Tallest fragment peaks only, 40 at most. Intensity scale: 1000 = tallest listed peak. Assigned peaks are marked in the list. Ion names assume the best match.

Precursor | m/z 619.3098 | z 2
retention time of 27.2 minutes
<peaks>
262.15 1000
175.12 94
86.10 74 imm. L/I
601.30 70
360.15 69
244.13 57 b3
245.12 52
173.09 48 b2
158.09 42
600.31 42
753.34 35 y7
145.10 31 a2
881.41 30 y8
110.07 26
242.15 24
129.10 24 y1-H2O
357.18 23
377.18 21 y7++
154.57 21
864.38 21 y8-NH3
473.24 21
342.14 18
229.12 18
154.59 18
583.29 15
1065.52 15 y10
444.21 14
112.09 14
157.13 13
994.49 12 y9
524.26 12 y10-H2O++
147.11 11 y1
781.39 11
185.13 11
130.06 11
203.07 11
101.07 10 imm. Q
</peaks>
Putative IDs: {"TAALQSATSMEK": "90%"}
Modifications: none
Elemental formula: C50H88N14O20S
Explained intensity: 20%
Bonds covered: 5 of 11
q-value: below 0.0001
Protein match: Dystrophin (Dmd, P11531)
Position in protein: 2062-2073
Organism: Mus musculus

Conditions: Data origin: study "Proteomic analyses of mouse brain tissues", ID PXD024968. The sample derives from Mus musculus. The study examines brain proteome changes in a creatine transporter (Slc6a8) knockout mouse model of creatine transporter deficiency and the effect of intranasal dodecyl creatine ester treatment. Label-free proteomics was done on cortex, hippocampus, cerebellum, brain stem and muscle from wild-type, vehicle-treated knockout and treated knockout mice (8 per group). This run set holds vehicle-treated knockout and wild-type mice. The protein sample was treated with trypsin for digestion. Precursors were fragmented using HCD; instrument: Q Exactive HF.